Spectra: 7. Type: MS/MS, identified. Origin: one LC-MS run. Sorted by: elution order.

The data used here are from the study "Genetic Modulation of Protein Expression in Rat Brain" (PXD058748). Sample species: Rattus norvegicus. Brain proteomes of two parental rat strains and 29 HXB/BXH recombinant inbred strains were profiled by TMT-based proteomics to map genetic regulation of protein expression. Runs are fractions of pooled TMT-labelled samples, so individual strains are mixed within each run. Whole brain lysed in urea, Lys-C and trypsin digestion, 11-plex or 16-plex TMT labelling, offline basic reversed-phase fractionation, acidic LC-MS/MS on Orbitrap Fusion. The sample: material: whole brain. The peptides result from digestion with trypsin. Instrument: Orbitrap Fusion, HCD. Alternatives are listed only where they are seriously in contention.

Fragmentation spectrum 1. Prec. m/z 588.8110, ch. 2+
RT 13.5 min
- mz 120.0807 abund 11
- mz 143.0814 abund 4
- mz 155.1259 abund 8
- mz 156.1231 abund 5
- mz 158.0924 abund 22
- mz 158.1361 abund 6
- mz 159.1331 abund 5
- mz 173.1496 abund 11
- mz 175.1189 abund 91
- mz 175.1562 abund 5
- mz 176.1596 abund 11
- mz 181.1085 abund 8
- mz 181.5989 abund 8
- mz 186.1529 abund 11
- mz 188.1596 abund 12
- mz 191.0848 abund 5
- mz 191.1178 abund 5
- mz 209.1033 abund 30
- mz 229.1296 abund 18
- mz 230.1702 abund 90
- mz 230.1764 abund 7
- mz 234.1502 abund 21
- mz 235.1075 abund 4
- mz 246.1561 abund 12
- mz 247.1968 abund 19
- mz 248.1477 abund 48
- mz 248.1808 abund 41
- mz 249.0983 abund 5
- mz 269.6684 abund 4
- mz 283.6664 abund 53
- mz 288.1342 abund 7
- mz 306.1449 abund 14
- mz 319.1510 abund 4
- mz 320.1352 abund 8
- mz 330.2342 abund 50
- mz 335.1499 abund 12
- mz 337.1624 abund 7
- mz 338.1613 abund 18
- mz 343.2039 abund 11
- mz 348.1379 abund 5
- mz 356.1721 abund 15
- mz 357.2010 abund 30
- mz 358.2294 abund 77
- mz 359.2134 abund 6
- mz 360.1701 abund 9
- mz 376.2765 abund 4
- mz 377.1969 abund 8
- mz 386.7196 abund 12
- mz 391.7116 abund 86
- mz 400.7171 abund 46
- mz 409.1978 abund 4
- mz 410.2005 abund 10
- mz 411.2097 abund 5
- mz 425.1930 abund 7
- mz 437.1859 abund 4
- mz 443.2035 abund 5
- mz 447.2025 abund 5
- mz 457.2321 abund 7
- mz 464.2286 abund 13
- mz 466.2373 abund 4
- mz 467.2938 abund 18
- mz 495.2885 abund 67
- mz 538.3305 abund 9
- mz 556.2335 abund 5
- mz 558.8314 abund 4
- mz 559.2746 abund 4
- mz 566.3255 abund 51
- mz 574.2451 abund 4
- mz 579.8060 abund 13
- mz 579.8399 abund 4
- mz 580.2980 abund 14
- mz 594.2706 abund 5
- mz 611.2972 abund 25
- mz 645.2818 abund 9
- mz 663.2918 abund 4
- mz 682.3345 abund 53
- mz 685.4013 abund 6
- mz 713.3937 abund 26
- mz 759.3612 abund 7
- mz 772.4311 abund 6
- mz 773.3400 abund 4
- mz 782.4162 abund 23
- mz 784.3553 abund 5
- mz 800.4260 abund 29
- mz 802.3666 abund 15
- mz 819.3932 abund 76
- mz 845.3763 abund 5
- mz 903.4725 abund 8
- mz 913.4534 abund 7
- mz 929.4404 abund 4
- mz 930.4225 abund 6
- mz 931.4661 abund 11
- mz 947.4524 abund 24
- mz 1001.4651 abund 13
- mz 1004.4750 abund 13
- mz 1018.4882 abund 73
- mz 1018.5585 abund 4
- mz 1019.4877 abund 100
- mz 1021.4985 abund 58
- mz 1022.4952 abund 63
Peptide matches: {"(tmt)-QHAFSMAR": "very high"}
Ions assigned: {"120.0807": "imm F", "158.0924": "y1-NH3+", "175.1189": "y1+", "181.1085": "internal HA-CO", "209.1033": "internal HA", "229.1296": "y2-NH3+", "230.1702": "whole tag", "235.1075": "internal FS", "246.1561": "y2+", "288.1342": "internal AFS-H2O", "306.1449": "internal AFS", "330.2342": "a1+", "356.1721": "internal HAF", "357.2010": "b4++", "358.2294": "b1+", "360.1701": "y3-NH3+", "377.1969": "y3+", "391.7116": "b5-H2O++", "400.7171": "b5++", "410.2005": "y7++", "437.1859": "internal AFSM", "443.2035": "internal HAFS", "447.2025": "y4-NH3+", "457.2321": "b6-H2O++", "464.2286": "y4+", "466.2373": "b6++", "467.2938": "a2+", "495.2885": "b2+", "538.3305": "a3+", "566.3255": "b3+", "579.8060": "parent-H2O++", "580.2980": "parent-NH3++", "594.2706": "y5-NH3+", "611.2972": "y5+", "682.3345": "y6+", "685.4013": "a4+", "713.3937": "b4+", "772.4311": "a5+", "782.4162": "b5-H2O+", "800.4260": "b5+", "802.3666": "y7-NH3+", "819.3932": "y7+", "903.4725": "a6+", "913.4534": "b6-H2O+", "931.4661": "b6+"}

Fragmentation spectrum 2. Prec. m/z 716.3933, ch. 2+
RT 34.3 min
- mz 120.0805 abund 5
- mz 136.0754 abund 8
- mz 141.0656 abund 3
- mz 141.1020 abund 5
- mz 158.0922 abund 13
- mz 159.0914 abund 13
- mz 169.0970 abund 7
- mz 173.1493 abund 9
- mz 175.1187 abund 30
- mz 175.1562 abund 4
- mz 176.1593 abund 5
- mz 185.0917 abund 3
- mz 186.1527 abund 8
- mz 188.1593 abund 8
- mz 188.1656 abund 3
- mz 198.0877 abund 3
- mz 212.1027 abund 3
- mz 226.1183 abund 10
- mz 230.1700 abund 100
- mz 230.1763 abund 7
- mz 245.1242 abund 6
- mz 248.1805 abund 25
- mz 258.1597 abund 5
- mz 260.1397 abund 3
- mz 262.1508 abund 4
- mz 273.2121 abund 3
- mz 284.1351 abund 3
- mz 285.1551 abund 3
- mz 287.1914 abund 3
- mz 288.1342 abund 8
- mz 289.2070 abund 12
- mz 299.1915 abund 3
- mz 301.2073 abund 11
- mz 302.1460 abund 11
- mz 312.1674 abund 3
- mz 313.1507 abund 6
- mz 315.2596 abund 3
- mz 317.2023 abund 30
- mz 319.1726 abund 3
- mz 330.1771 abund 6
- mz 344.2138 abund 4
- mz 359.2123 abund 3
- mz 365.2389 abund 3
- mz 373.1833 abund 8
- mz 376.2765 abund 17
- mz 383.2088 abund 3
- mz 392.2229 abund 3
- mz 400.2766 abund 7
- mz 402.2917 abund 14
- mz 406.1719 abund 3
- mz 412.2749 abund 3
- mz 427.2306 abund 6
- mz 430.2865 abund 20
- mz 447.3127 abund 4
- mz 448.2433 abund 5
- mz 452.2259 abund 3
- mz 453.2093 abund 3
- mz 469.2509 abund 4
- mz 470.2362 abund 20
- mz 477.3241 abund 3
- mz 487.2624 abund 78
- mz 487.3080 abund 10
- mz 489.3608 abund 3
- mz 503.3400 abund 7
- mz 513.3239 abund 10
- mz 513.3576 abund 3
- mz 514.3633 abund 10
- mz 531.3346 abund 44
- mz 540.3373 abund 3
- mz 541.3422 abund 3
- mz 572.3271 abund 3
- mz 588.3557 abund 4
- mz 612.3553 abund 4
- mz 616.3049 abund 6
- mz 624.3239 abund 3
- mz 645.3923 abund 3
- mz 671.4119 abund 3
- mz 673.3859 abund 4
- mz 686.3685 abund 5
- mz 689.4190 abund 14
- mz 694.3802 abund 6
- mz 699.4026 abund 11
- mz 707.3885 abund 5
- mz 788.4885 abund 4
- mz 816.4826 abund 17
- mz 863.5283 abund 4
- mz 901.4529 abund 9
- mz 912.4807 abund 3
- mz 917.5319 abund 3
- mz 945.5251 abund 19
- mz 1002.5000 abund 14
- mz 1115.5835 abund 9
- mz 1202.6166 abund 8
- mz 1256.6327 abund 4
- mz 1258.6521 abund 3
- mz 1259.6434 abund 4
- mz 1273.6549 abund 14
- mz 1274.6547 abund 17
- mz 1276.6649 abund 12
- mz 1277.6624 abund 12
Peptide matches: {"(tmt)-SLTWVEPAGSR": "very high"}
Ions assigned: {"141.1020": "internal PA-CO", "158.0922": "y1-NH3+", "159.0914": "imm W", "169.0970": "internal PA", "175.1187": "y1+", "226.1183": "internal PAG", "230.1700": "whole tag", "245.1242": "y2-NH3+", "260.1397": "internal TW-CO", "262.1508": "y2+", "288.1342": "internal TW", "289.2070": "a1+", "302.1460": "y3-NH3+", "313.1507": "internal PAGS", "317.2023": "b1+", "319.1726": "y3+", "373.1833": "y4-NH3+", "402.2917": "a2+", "412.2749": "b2-H2O+", "430.2865": "b2+", "469.2509": "y5-H2O+", "470.2362": "y5-NH3+", "487.2624": "y5+", "503.3400": "a3+", "513.3239": "b3-H2O+", "531.3346": "b3+", "616.3049": "y6+", "699.4026": "b4-H2O+", "707.3885": "parent-H2O++", "788.4885": "a5+", "816.4826": "b5+", "901.4529": "y8+", "917.5319": "a6+", "945.5251": "b6+", "1002.5000": "y9+", "1115.5835": "y10+"}

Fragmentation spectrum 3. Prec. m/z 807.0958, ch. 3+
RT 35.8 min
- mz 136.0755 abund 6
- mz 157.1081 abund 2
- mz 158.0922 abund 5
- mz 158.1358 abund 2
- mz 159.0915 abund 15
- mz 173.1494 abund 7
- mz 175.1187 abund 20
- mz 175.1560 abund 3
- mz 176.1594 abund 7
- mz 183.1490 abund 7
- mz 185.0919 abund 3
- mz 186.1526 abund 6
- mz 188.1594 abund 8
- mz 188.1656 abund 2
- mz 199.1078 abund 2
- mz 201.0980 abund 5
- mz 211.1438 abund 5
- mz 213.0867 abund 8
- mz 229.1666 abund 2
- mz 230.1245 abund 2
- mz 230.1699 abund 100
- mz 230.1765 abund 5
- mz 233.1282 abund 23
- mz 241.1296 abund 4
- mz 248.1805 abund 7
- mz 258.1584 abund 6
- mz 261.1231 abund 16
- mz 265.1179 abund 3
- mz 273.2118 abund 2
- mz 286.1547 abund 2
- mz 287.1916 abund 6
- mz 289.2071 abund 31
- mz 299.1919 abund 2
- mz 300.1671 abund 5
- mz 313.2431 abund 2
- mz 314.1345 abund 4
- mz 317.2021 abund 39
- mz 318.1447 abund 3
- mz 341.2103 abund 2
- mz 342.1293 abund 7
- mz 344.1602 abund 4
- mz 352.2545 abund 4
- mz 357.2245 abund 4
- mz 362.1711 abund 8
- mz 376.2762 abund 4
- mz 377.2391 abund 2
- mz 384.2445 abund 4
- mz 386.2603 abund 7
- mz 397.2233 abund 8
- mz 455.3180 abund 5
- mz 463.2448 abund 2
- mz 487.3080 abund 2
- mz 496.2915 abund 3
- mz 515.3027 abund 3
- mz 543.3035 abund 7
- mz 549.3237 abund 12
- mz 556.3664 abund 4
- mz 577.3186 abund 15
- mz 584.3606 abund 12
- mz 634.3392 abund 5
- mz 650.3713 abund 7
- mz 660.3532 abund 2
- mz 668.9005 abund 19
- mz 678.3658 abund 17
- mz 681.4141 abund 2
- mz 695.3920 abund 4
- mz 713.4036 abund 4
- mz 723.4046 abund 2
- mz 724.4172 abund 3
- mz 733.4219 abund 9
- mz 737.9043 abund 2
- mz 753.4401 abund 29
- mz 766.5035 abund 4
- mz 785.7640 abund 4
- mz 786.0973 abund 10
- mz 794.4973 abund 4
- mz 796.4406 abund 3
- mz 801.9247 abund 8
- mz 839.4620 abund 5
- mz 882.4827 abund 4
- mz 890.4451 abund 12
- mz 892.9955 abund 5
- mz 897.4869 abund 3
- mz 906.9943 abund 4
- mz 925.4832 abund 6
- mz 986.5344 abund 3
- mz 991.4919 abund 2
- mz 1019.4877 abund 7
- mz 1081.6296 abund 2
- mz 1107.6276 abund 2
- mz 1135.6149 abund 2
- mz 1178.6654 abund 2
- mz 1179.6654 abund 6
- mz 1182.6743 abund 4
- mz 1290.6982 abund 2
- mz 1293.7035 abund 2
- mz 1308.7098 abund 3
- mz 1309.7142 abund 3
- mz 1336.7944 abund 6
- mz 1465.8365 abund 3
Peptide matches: {"(tmt)-SPYTPDEPK(tmt)EPIWVM(ox)R": "very high"}
Ions assigned: {"136.0755": "imm Y", "157.1081": "y1-H2O+", "158.0922": "y1-NH3+", "159.0915": "imm W", "175.1187": "y1+", "230.1699": "whole tag", "258.1584": "y2-CH4SO+", "289.2071": "a1+", "314.1345": "internal TPD", "317.2021": "b1+", "342.1293": "internal PDE", "344.1602": "internal PYT-H2O", "357.2245": "y3-CH4SO+", "362.1711": "internal PYT", "386.2603": "a2+", "397.2233": "internal PIW", "496.2915": "internal PIWV", "543.3035": "y4-CH4SO+", "549.3237": "a3+", "577.3186": "b3+", "584.3606": "internal EPK(tmt)", "650.3713": "a4+", "660.3532": "b4-H2O+", "678.3658": "b4+", "681.4141": "internal PK(tmt)EP", "713.4036": "internal EPK(tmt)E", "753.4401": "y6-CH4SO+", "785.7640": "parent-CH4SO+++", "786.0973": "parent-CH4SO+++ M+1", "794.4973": "internal PK(tmt)EPI", "796.4406": "internal PDEPK(tmt)", "801.9247": "b10++", "882.4827": "y7-CH4SO+", "890.4451": "b6+", "906.9943": "b12++", "925.4832": "internal PDEPK(tmt)E", "991.4919": "a7+", "1019.4877": "b7+", "1336.7944": "y9-CH4SO+", "1465.8365": "y10-CH4SO+"}

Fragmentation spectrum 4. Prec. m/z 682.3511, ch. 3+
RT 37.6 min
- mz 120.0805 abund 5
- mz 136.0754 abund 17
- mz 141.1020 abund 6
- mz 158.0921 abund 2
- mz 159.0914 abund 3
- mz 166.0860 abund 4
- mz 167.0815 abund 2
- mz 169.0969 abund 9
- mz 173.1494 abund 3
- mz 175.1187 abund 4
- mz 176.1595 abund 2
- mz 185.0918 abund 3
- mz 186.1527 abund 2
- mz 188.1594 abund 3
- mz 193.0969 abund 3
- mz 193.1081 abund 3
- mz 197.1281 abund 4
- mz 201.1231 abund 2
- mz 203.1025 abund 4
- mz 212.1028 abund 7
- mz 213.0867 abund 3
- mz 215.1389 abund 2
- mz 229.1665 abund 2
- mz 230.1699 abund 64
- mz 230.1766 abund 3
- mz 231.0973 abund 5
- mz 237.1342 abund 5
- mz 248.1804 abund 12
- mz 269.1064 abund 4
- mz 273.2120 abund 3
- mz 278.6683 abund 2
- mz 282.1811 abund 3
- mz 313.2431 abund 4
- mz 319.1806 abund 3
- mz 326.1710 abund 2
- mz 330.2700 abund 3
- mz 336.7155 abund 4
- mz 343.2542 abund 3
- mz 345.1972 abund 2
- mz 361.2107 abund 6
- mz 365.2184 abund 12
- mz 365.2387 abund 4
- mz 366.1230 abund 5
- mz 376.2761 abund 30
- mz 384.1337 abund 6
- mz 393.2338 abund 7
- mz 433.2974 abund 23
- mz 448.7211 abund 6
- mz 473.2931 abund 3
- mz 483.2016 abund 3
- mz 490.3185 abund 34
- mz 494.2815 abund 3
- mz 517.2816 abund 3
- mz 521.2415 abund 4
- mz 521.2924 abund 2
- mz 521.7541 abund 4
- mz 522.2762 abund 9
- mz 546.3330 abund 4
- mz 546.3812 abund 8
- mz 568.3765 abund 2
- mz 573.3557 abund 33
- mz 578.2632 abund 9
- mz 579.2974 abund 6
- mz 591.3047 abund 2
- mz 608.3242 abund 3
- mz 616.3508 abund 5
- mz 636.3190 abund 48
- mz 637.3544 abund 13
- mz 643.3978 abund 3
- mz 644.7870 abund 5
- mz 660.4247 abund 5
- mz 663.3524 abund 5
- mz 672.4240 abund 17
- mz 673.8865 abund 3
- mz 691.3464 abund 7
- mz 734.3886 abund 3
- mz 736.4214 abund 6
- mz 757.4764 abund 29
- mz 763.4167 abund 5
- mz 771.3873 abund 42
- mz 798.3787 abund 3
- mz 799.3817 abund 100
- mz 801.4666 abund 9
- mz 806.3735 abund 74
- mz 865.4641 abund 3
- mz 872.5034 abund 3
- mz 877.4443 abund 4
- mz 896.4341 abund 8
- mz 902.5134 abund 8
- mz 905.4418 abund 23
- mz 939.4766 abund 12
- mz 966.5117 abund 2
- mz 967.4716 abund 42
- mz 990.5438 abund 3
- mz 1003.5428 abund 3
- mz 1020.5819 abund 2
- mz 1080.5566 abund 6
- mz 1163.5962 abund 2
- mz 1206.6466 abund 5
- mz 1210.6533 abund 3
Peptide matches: {"(tmt)-MC(cam)GIDVHMDPNIGK(tmt)": "very high"}
Ions assigned: {"230.1699": "whole tag", "361.2107": "b1+", "376.2761": "y1+", "384.1337": "internal HMD", "433.2974": "y2+", "483.2016": "internal DVHM", "521.2415": "b2+", "521.7541": "b7++", "546.3812": "y3+", "578.2632": "b3+", "643.3978": "y4-NH3+", "644.7870": "b9++", "660.4247": "y4+", "663.3524": "a4+", "691.3464": "b4+", "734.3886": "y11++", "757.4764": "y5+", "806.3735": "b5+", "872.5034": "y6+", "877.4443": "a6+", "905.4418": "b6+", "1003.5428": "y7+"}
Looks chimeric with: (tmt)-YEGGYPALTEVM(ox)NK(tmt) (3+), giving y2+ 490.3185, b2+ 522.2762, b3+ 579.2974, b4+ 636.3190, y3+ 637.3544, y4+ 736.4214, b5+ 799.3817, y5+ 865.4641, b6+ 896.4341, y6+ 966.5117, b7+ 967.4716, b8+ 1080.5566

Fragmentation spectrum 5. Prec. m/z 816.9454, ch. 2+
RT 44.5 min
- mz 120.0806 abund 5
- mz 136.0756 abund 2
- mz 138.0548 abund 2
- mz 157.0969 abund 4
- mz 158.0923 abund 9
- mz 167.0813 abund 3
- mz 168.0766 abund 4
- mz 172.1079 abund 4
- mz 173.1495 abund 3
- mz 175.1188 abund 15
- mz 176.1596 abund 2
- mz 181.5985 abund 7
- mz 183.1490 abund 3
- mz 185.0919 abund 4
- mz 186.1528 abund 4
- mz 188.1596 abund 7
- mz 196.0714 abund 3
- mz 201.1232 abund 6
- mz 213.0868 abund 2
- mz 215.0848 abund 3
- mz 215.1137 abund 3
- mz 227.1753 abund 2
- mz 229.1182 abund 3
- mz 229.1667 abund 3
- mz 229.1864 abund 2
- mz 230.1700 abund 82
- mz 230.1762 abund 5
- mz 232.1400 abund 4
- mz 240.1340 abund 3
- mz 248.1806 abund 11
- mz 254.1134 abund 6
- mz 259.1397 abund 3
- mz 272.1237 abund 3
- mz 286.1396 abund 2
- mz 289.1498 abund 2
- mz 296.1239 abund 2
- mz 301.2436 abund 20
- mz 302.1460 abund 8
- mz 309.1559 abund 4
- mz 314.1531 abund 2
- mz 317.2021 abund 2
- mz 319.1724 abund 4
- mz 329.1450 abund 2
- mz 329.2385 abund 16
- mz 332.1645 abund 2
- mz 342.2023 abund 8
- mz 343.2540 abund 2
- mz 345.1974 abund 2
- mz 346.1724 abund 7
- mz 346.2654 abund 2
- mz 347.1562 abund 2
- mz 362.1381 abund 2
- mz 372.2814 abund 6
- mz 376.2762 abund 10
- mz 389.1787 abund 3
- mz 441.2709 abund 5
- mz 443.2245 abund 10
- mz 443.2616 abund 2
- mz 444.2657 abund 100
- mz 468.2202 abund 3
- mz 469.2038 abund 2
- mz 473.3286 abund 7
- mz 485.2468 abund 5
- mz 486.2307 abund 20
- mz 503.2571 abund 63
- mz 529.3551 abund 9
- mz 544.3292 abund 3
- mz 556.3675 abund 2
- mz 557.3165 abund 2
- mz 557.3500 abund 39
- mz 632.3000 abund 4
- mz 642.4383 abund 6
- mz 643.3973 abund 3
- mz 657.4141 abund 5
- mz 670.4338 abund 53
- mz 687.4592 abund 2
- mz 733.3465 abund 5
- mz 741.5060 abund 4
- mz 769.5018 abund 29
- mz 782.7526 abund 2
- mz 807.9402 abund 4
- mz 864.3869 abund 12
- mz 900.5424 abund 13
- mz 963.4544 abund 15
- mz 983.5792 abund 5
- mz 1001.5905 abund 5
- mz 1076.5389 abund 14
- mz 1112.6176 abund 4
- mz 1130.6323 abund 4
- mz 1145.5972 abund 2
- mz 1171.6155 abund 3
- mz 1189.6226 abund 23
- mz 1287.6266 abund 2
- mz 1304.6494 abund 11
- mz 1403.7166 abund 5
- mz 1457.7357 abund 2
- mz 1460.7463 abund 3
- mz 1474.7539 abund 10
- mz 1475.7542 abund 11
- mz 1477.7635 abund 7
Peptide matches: {"(tmt)-VDILVMTEPSSGR": "very high"}
Ions assigned: {"157.0969": "internal PS-CO", "158.0923": "y1-NH3+", "167.0813": "internal PS-H2O", "175.1188": "y1+", "185.0919": "internal PS", "201.1232": "internal DI-CO", "215.1137": "y2-NH3+", "227.1753": "internal IL", "229.1182": "internal DI", "230.1700": "whole tag", "232.1400": "y2+", "254.1134": "internal PSS-H2O", "272.1237": "internal PSS", "301.2436": "a1+", "302.1460": "y3-NH3+", "314.1531": "internal VMT-H2O", "319.1724": "y3+", "329.1450": "internal PSSG", "329.2385": "b1+", "332.1645": "internal VMT", "342.2023": "internal DIL", "362.1381": "internal MTE", "389.1787": "y4-NH3+", "441.2709": "internal DILV", "444.2657": "b2+", "485.2468": "y5-H2O+", "486.2307": "y5-NH3+", "503.2571": "y5+", "529.3551": "a3+", "557.3500": "b3+", "632.3000": "y6+", "642.4383": "a4+", "670.4338": "b4+", "733.3465": "y7+", "741.5060": "a5+", "769.5018": "b5+", "807.9402": "parent-H2O++", "864.3869": "y8+", "900.5424": "b6+", "963.4544": "y9+", "983.5792": "b7-H2O+", "1001.5905": "b7+", "1076.5389": "y10+", "1112.6176": "b8-H2O+", "1130.6323": "b8+", "1171.6155": "y11-H2O+", "1189.6226": "y11+", "1287.6266": "y12-NH3+", "1304.6494": "y12+"}

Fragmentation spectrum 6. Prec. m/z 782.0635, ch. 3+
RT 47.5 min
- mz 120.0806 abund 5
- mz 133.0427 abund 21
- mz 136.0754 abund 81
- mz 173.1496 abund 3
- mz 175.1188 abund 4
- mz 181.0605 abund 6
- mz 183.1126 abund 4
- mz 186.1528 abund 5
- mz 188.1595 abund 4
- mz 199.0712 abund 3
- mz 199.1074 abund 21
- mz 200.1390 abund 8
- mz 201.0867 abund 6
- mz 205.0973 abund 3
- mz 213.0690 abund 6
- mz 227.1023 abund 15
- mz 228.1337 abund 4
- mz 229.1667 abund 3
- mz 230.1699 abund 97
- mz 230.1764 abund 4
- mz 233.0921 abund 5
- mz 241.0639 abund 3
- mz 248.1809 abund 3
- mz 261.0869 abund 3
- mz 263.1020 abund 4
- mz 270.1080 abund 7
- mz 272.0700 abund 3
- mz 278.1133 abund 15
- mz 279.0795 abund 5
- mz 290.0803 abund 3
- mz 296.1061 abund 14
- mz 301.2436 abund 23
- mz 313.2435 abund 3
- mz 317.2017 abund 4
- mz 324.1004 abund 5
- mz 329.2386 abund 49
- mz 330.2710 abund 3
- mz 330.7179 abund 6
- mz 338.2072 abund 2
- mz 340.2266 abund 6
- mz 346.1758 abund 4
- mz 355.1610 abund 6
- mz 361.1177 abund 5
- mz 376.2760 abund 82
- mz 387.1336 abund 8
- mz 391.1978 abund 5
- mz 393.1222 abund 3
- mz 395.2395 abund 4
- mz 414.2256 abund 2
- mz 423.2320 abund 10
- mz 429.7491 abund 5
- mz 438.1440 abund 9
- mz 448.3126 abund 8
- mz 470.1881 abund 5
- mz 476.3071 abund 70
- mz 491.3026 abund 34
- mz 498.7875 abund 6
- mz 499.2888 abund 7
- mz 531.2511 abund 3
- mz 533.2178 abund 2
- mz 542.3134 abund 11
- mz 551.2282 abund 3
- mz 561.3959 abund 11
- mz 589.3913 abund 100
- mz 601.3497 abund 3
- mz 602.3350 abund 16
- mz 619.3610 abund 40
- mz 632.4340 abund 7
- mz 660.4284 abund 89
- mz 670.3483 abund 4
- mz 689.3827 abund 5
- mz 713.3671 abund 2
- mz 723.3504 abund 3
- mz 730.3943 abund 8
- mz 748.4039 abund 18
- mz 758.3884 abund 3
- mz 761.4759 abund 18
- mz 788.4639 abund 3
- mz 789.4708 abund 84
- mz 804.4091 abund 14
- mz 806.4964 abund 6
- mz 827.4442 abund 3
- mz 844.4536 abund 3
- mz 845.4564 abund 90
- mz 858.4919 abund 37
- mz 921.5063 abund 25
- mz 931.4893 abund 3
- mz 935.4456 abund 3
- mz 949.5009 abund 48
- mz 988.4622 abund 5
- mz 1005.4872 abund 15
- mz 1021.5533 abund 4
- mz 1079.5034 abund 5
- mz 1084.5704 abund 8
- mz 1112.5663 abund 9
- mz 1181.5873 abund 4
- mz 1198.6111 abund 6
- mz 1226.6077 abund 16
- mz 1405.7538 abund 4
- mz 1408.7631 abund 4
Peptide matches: {"(tmt)-VFLAEC(cam)YNLC(cam)PEQDK(tmt)": "very high"}
Ions assigned: {"120.0806": "imm F", "133.0427": "imm C(cam)", "136.0754": "imm Y", "199.1074": "internal PE-CO", "200.1390": "internal NL-CO", "201.0867": "internal AE", "227.1023": "internal PE", "228.1337": "internal NL", "230.1699": "whole tag", "272.0700": "internal EC(cam)-H2O", "278.1133": "internal YN", "290.0803": "internal EC(cam)", "296.1061": "internal C(cam)Y-CO", "301.2436": "a1+", "324.1004": "internal C(cam)Y", "329.2386": "b1+", "355.1610": "internal PEQ", "361.1177": "internal AEC(cam)", "376.2760": "y1+", "387.1336": "internal C(cam)PE", "391.1978": "internal YNL", "414.2256": "y5-H2O++", "423.2320": "y5++", "438.1440": "internal C(cam)YN", "448.3126": "a2+", "470.1881": "internal PEQD", "476.3071": "b2+", "491.3026": "y2+", "551.2282": "internal C(cam)YNL", "561.3959": "a3+", "589.3913": "b3+", "601.3497": "y3-H2O+", "602.3350": "y3-NH3+", "619.3610": "y3+", "632.4340": "a4+", "660.4284": "b4+", "730.3943": "y4-H2O+", "748.4039": "y4+", "761.4759": "a5+", "789.4708": "b5+", "827.4442": "y5-H2O+", "845.4564": "y5+", "921.5063": "a6+", "931.4893": "b6-H2O+", "949.5009": "b6+", "988.4622": "y6-NH3+", "1005.4872": "y6+", "1084.5704": "a7+", "1112.5663": "b7+", "1198.6111": "a8+", "1226.6077": "b8+"}

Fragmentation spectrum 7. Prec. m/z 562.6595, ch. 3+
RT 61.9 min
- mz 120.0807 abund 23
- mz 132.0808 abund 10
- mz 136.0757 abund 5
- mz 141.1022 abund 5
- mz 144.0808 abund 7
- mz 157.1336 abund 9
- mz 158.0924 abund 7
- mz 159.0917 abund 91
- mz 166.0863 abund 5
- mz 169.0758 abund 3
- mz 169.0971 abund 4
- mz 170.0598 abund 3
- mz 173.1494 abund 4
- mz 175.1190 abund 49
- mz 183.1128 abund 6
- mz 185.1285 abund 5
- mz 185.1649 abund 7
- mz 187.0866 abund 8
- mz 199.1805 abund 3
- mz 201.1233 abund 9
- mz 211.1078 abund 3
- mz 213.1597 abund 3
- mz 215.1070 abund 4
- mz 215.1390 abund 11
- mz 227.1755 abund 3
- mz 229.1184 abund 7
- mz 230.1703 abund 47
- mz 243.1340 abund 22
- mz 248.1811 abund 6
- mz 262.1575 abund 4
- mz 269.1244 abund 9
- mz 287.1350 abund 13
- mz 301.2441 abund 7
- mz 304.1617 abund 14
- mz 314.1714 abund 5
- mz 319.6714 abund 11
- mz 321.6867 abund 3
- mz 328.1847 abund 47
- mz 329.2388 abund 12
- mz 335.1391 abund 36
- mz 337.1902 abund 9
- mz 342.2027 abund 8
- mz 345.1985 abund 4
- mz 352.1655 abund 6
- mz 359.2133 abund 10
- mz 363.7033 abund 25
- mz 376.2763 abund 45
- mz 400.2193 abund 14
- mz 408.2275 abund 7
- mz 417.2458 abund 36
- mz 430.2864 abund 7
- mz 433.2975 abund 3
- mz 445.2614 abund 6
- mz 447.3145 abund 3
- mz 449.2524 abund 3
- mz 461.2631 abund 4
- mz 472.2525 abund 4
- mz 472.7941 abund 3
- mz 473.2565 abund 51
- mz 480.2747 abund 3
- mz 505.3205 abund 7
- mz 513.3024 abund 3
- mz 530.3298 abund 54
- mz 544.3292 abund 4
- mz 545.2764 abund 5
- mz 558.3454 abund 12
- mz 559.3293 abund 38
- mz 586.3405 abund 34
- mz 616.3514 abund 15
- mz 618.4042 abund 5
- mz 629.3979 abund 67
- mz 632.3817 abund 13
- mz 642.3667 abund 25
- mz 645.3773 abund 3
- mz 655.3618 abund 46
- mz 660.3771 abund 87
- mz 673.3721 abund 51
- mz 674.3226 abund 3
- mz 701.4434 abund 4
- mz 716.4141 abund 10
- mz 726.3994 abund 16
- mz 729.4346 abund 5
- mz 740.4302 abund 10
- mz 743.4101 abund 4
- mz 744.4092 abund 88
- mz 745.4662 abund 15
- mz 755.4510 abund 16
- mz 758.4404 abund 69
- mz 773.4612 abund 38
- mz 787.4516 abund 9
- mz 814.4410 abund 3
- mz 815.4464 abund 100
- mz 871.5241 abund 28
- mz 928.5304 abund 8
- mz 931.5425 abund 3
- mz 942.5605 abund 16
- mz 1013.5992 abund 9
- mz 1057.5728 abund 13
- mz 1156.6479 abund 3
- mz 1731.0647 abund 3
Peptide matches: {"(tmt)-ENLSAALEVILER": "very high"}
Ions assigned: {"157.1336": "internal AL-CO", "158.0924": "y1-NH3+", "175.1190": "y1+", "183.1128": "internal LS-H2O", "185.1285": "internal AL", "185.1649": "internal VI-CO", "199.1805": "internal IL-CO", "201.1233": "internal LS", "211.1078": "internal EV-H2O", "213.1597": "internal VI", "215.1390": "internal LE-CO", "227.1755": "internal IL", "229.1184": "internal EV", "230.1703": "whole tag", "243.1340": "internal LE", "287.1350": "y2-NH3+", "304.1617": "y2+", "314.1714": "internal ALE", "342.2027": "internal LEV", "359.2133": "b1+", "400.2193": "y3-NH3+", "417.2458": "y3+", "445.2614": "a2+", "473.2565": "b2+", "513.3024": "y4-NH3+", "530.3298": "y4+", "558.3454": "a3+", "586.3405": "b3+", "629.3979": "y5+", "645.3773": "a4+", "655.3618": "b4-H2O+", "673.3721": "b4+", "716.4141": "a5+", "726.3994": "b5-H2O+", "740.4302": "y6-H2O+", "744.4092": "b5+", "758.4404": "y6+", "787.4516": "a6+", "815.4464": "b6+", "871.5241": "y7+", "928.5304": "b7+", "942.5605": "y8+", "1013.5992": "y9+", "1057.5728": "b8+", "1156.6479": "b9+"}